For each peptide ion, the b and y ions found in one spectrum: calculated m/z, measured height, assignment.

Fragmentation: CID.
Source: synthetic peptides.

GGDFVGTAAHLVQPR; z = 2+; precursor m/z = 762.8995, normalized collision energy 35
230.077  2.0 = b3
272.172  23.0 = y2
377.146  7.0 = b4
400.230  30.0 = y3
410.743  2.0 = y7++
446.262  1.0 = y8++
476.214  11.0 = b5
496.785  5.0 = y9++
499.299  39.0 = y4
525.296  29.0 = y10++
533.235  3.0 = b6
574.830  25.0 = y11++
612.383  40.0 = y5
627.317  1.0 = b13++
634.283  6.0 = b7
648.365  61.0 = y12++
675.844  2.0 = b14++
705.320  14.0 = b8
734.389  10.0 = y14++
749.442  50.0 = y6
776.357  3.0 = b9
820.479  61.0 = y7
891.516  45.0 = y8
913.416  24.0 = b10
992.564  22.0 = y9
1026.500  34.0 = b11
1049.585  100.0 = y10
1125.569  49.0 = b12
1148.653  15.0 = y11
1253.627  35.0 = b13
1350.680  2.0 = b14

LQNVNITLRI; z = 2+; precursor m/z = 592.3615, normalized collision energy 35
242.150  41.0 = b2
288.203  21.0 = y2
356.193  16.0 = b3
401.287  17.0 = y3
455.261  26.0 = b4
471.790  2.0 = y8++
502.335  66.0 = y4
526.814  95.0 = b9++
535.819  21.0 = y9++
569.304  16.0 = b5
615.419  15.0 = y5
682.388  23.0 = b6
729.462  69.0 = y6
783.436  9.0 = b7
828.530  19.0 = y7
896.520  8.0 = b8
942.573  100.0 = y8
1052.621  1.0 = b9

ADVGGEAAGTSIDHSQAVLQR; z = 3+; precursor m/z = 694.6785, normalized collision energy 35
258.169  1.0 = y4++
286.140  3.0 = b3
343.161  3.0 = b4
400.183  1.0 = b5
527.275  3.0 = y9++
529.225  9.0 = b6
583.817  7.0 = y10++
600.262  12.0 = b7
627.333  18.0 = y11++
641.289  2.0 = b14++
671.299  19.0 = b8
677.857  14.0 = y12++
706.368  52.0 = y13++
728.321  2.0 = b9
741.887  44.0 = y14++
777.405  53.0 = y15++
784.353  1.0 = b17++
829.369  2.0 = b10
841.926  12.0 = y16++
870.437  37.0 = y17++
890.429  5.0 = b19++
898.948  100.0 = y18++
948.482  15.0 = y19++
1005.996  1.0 = y20++

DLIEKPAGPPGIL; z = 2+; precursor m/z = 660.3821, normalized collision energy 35
229.118  15.0 = b2
245.186  2.0 = y2
342.202  21.0 = b3
384.219  1.0 = b7++
399.260  7.0 = y4
471.245  39.0 = b4
489.785  3.0 = y10++
496.313  26.0 = y5
509.782  5.0 = b10++
538.293  22.0 = b11++
546.327  48.0 = y11++
553.334  18.0 = y6
594.835  100.0 = b12++
599.340  27.0 = b5
602.869  4.0 = y12++
624.372  3.0 = y7
696.393  1.0 = b6
721.424  85.0 = y8
767.430  17.0 = b7
824.451  26.0 = b8
849.519  43.0 = y9
921.504  8.0 = b9
978.562  59.0 = y10
1018.557  2.0 = b10
1075.578  12.0 = b11
1091.646  11.0 = y11
1188.662  4.0 = b12

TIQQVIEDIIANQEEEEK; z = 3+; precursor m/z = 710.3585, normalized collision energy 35
203.103  1.0 = y3++
215.139  3.0 = b2
276.155  4.0 = y2
343.198  2.0 = b3
396.175  2.0 = y6++
405.198  8.0 = y3
453.196  9.0 = y7++
471.256  5.0 = b4
488.715  10.0 = y8++
534.241  15.0 = y4
545.257  18.0 = y9++
570.325  15.0 = b5
601.799  2.0 = y10++
659.312  4.0 = y11++
663.283  21.0 = y5
683.409  19.0 = b6
723.833  2.0 = y12++
780.375  7.0 = y13++
791.342  12.0 = y6
812.451  7.0 = b7
829.910  3.0 = y14++
893.939  2.0 = y15++
905.385  46.0 = y7
927.478  26.0 = b8
957.968  100.0 = y16++
976.422  44.0 = y8
1040.562  46.0 = b9
1089.506  13.0 = y9
1153.646  16.0 = b10
1224.683  7.0 = b11
1338.726  1.0 = b12

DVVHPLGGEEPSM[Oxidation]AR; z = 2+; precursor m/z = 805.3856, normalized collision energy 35
451.230  27.0 = b4
548.283  2.0 = b5
577.276  12.0 = y5
580.274  6.0 = y11++
648.804  18.0 = y12++
661.367  7.0 = b6
698.338  6.0 = y13++
706.319  6.0 = y6
718.388  4.0 = b7
747.872  9.0 = y14++
775.410  3.0 = b8
835.361  2.0 = y7
892.383  6.0 = y8
904.452  5.0 = b9
949.404  13.0 = y9
1033.495  11.0 = b10
1062.488  8.0 = y10
1159.541  100.0 = y11
1296.600  5.0 = y12

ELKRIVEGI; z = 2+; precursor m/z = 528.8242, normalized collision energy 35
189.123  4.0 = y2
243.134  4.0 = b2
318.166  11.0 = y3
370.245  3.0 = b6++
371.229  3.0 = b3
407.761  31.0 = y7++
417.234  18.0 = y4
434.766  20.0 = b7++
463.277  63.0 = b8++
464.303  100.0 = y8++
640.414  8.0 = b5
686.420  24.0 = y6
739.482  35.0 = b6
814.515  19.0 = y7
868.525  9.0 = b7
925.547  7.0 = b8
927.599  2.0 = y8

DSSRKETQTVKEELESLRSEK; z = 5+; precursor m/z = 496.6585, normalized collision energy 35
147.113  13.0 = y1
182.097  4.3 = y3++
203.066  8.7 = b2
235.117  8.7 = b6+++
240.473  8.7 = y6+++
260.148  8.7 = y4++
268.800  4.3 = b7+++
276.155  8.7 = y2
316.690  8.7 = y5++
321.182  8.7 = y8+++
345.168  4.3 = b9+++
352.172  17.4 = b6++
360.206  78.3 = y6++
363.187  8.7 = y3
364.196  8.7 = y9+++
378.191  13.0 = b10+++
402.696  8.7 = b7++
407.210  13.0 = y10+++
420.890  13.0 = b11+++
424.727  47.8 = y7++
446.199  17.4 = b4
449.909  30.4 = y11+++
463.904  69.6 = b12+++
466.725  30.4 = b8++
481.269  100.0 = y8++
482.931  87.0 = y12+++
506.918  8.7 = b13+++
517.249  47.8 = b9++
519.289  21.7 = y4
544.613  43.5 = b14+++
545.791  73.9 = y9++
559.300  30.4 = y14+++
566.783  30.4 = b10++
574.294  34.8 = b5
587.627  56.5 = b15+++
592.983  47.8 = y15+++
610.312  100.0 = y10++
616.638  30.4 = b16+++
630.831  52.2 = b11++
632.373  13.0 = y5
635.997  43.5 = y16+++
654.332  8.7 = b17+++
674.359  52.2 = y11++
678.695  26.1 = y17+++
695.352  13.0 = b12++
703.337  17.4 = b6
706.366  8.7 = b18+++
719.405  26.1 = y6
723.894  13.0 = y12++
730.729  4.3 = y18+++
735.377  4.3 = b19+++
759.873  13.0 = b13++
774.417  17.4 = y13++
788.750  4.3 = y20+++
816.415  8.7 = b14++
848.447  13.0 = y7

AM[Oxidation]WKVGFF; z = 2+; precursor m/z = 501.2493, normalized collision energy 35
166.086  12.0 = y1
219.080  21.0 = b2
299.173  1.0 = y5++
313.155  7.0 = y2
316.665  2.0 = b5++
370.176  10.0 = y3
392.213  2.0 = y6++
405.159  19.0 = b3
418.710  13.0 = b7++
465.731  24.0 = y7++
469.245  54.0 = y4
533.254  5.0 = b4
597.340  15.0 = y5
632.323  14.0 = b5
689.344  7.0 = b6
783.419  100.0 = y6
836.412  26.0 = b7

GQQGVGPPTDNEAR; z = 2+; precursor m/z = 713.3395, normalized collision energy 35
246.156  2.0 = y2
314.146  2.0 = b3
371.167  2.0 = b4
375.199  1.0 = y3
450.215  3.0 = y8++
470.236  18.0 = b5
478.725  2.0 = y9++
489.242  6.0 = y4
527.257  10.0 = b6
528.259  3.0 = y10++
604.269  3.0 = y5
620.799  21.0 = y12++
705.316  7.0 = y6
802.369  4.0 = y7
822.410  1.0 = b9
899.422  63.0 = y8
937.437  4.0 = b10
956.443  100.0 = y9
1055.512  7.0 = y10
1112.533  14.0 = y11
1180.523  2.0 = b12
1240.592  2.0 = y12
1251.560  2.0 = b13